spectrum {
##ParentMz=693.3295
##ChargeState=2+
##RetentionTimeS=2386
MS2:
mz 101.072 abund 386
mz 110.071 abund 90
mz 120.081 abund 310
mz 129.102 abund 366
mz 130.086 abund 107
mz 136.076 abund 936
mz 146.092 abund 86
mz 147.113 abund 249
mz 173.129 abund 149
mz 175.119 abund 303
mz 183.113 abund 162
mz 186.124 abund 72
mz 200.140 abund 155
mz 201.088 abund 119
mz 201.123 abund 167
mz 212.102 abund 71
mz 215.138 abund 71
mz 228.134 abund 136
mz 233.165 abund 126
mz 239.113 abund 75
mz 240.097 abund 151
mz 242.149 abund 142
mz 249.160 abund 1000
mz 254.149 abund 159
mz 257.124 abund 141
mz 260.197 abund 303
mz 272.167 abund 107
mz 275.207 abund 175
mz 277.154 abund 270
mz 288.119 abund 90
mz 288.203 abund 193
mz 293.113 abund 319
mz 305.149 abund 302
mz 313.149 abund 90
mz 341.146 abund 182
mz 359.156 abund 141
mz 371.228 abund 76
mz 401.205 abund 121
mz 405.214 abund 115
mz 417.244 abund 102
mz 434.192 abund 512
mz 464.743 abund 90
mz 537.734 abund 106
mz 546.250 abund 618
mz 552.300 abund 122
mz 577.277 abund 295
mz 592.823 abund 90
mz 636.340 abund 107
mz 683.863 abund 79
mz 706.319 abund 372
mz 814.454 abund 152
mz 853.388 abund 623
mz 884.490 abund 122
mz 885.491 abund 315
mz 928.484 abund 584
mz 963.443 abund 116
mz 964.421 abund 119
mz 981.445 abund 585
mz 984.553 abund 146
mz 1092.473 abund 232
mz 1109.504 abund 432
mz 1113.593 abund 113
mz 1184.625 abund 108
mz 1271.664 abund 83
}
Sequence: YLQQFEC[Carbamidomethyl]ELR
Probability: 99%
Other candidates: none close
Modified residues: carbamidomethylation on C7 | Share of listed intensity explained: 51% | Order not fixed by the main ion series: Y1-L2
Assigned peaks:
  249.16 a2
  136.08 imm(Y)
  853.39 y6
  546.25 y8-H2O++
  981.45 y7
  1109.50 y8
  101.07 imm(Q)
  706.32 y5
  120.08 imm(F)
  175.12 y1
  577.28 y4
  277.15 b2
  1092.47 y8-NH3
  288.20 y2
  242.15 internal LQ
  257.12 internal QQ
  964.42 y7-NH3
  963.44 y7-H2O
  405.21 b3
  417.24 y3

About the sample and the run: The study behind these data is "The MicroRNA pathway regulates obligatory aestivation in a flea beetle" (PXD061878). Sample from Psylliodes chrysocephalus. The sample: material: whole body, adult females (pool of 4). The protease used was trypsin. Mass spectrometer: Q Exactive. Fragmentation method: HCD.